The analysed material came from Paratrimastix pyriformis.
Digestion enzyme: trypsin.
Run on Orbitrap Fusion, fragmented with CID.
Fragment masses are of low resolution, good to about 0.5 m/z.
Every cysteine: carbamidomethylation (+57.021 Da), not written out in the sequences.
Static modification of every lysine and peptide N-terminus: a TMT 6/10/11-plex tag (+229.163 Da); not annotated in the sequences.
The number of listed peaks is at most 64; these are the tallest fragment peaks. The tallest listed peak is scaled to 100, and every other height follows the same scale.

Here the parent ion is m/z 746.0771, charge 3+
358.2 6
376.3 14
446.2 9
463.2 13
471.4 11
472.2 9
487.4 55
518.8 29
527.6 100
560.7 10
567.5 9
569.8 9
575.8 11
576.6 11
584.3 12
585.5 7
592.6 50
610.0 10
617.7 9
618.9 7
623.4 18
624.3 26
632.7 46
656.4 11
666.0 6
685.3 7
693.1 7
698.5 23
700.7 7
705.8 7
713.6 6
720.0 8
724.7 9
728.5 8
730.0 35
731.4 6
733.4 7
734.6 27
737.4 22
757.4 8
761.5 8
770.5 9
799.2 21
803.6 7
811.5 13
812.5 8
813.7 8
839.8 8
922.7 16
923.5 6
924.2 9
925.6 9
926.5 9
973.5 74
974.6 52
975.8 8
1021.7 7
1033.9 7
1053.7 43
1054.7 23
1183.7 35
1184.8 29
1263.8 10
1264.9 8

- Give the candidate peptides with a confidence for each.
  QILNLNQPIPDQDELTR (prob. 0.99)

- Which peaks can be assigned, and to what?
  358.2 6 b1
376.3 14 ?
446.2 9 ?
463.2 13 ?
471.4 11 b2
472.2 9 ?
487.4 55 y8++
518.8 29 ?
527.6 100 b7++
560.7 10 ?
567.5 9 ?
569.8 9 ?
575.8 11 b8++
576.6 11 ?
584.3 12 ?
585.5 7 ?
592.6 50 y10++
610.0 10 ?
617.7 9 ?
618.9 7 ?
623.4 18 b9-H2O++
624.3 26 ?
632.7 46 b9++
656.4 11 y11++
666.0 6 ?
685.3 7 ?
693.1 7 ?
698.5 23 b4
700.7 7 ?
705.8 7 ?
713.6 6 y12++
720.0 8 ?
724.7 9 ?
728.5 8 ?
730.0 35 ?
731.4 6 ?
733.4 7 ?
734.6 27 ?
737.4 22 ?
757.4 8 ?
761.5 8 y6 or y13-NH3++
770.5 9 ?
799.2 21 ?
803.6 7 ?
811.5 13 b5
812.5 8 b5 iso1
813.7 8 ?
839.8 8 ?
922.7 16 ?
923.5 6 ?
924.2 9 ?
925.6 9 b6
926.5 9 ?
973.5 74 y8
974.6 52 y8 iso1
975.8 8 ?
1021.7 7 ?
1033.9 7 ?
1053.7 43 b7
1054.7 23 b7 iso1
1183.7 35 y10
1184.8 29 y10 iso1
1263.8 10 b9
1264.9 8 b9 iso1

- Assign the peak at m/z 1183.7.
  The ion at m/z 1183.7 is y10, corresponding to the last 10 residues (PIPDQDELTR), charge 1+.

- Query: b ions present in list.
  b1, b2, b4, b5, b6, b7, b8 and b9.